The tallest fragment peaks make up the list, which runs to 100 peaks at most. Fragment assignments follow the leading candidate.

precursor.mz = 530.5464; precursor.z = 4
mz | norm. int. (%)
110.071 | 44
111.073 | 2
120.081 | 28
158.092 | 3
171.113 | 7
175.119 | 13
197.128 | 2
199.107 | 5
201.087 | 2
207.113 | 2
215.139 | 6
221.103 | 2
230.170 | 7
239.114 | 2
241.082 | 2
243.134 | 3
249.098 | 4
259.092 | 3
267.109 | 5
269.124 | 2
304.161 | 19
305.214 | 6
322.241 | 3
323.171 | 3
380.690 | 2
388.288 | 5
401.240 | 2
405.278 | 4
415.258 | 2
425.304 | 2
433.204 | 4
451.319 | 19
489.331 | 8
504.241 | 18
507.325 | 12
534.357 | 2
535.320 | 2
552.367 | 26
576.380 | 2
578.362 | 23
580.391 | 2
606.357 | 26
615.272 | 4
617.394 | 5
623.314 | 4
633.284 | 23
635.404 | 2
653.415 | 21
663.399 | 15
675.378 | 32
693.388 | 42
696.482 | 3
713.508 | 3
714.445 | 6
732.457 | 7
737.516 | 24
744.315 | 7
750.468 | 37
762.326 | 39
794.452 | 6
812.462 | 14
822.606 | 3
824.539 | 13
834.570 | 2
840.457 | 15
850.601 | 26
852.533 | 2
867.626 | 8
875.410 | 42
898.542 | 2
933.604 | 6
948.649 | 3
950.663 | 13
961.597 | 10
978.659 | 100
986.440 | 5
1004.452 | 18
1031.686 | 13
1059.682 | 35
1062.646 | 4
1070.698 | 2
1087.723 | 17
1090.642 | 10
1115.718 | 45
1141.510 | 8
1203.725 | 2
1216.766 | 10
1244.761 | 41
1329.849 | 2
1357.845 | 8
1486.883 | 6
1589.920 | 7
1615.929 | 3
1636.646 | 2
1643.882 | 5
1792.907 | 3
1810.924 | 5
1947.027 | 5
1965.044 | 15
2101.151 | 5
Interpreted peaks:
y(1) +R 175.12
y(2) +E 304.16
y(3) +E 433.20
y(4) +A 504.24
y(5) +E 633.28
y(6) +E 762.33
y(7) +L 875.41
y(8) +E 1004.45
y(9) +H 1141.51
b(1) +[TMTpro]-K[TMTpro] 737.52
b(2) +I 850.60
b(3) +Q 978.66
b(4) +H 1115.72
b(5) +E 1244.76
b(6) +L 1357.85
b(7) +E 1486.88
b(8) +E 1615.93
y(1)-NH3 158.09
y(5)-H2O 615.27
y(6)-H2O 744.32
y(8)-H2O 986.44
a(2) 822.61
a(3) 950.66
a(4) 1087.72
a(5) 1216.77
a(6) 1329.85
internal-EA 201.09
internal-EL-CO 215.14
internal-HE-CO 239.11
internal-EE-H2O 241.08
internal-EL 243.13
internal-HE-H2O 249.10
internal-EE 259.09
internal-HE 267.11
H immonium 110.07
intact tag 305.21
H immonium+i 111.07
Peptide call: [TMTpro]-K[TMTpro]IQHELEEAEER, probability 50% or [TMTpro]-K[TMTpro]LQHELEEAEER, probability 50%
I/L variants: identical fragment masses.

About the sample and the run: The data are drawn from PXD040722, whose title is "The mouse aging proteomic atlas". This one is from Mus musculus. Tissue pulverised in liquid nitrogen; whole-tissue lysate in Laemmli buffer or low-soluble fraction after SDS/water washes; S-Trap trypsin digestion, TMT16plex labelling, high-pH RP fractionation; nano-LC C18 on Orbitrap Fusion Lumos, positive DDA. Recorded for this sample: strain: C57BL/6J; genotype: wild type; mixed in run: ages 6, 15, 24 and 30 months. Proteins were proteolysed with trypsin. The data come from Orbitrap Fusion Lumos.